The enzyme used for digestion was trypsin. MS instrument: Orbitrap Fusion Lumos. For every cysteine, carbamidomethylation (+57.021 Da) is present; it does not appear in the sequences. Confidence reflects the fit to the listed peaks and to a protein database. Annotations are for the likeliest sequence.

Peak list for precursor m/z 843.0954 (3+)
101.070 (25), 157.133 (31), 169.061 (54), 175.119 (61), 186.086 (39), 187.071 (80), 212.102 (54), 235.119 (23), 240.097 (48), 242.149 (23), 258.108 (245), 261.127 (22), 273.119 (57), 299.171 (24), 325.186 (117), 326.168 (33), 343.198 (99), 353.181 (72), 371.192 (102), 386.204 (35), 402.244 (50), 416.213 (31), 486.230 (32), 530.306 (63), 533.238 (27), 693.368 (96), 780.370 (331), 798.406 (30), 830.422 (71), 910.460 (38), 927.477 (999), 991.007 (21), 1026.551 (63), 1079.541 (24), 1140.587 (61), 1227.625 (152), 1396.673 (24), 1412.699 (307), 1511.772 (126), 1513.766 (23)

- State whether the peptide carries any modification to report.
  Yes - oxidation on M10.

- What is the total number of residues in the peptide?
  Its length is 23 residues.

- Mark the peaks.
  927.477 → y7
1412.699 → y12
258.108 → b3
1227.625 → y10
1511.772 → y13
371.192 → b4
343.198 → a4
693.368 → y5
187.071 → b2
353.181 → b4-H2O
830.422 → y6
530.306 → y4
1026.551 → y8
1140.587 → y9
175.119 → y1
273.119 → int. SGQ
169.061 → b2-H2O
402.244 → y3
240.097 → b3-H2O
186.086 → int. GQ
910.460 → y7-NH3
386.204 → int. LSGQ
101.070 → Imm-Q
299.171 → int. GQL
235.119 → int. PH
242.149 → int. QL
261.127 → int. LM(ox)

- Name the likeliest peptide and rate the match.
  1. EGAILSGQLM(ox)VGQSNVPHYQNLR | 99%

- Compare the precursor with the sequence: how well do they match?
  A theoretical m/z of 843.0956 puts the error at -0.2 ppm.

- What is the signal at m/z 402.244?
  m/z 402.244 is y3: the last 3 residues (NLR), charge 1+.

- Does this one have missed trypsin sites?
  No missed cleavages.

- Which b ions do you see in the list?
  b2, b3 and b4.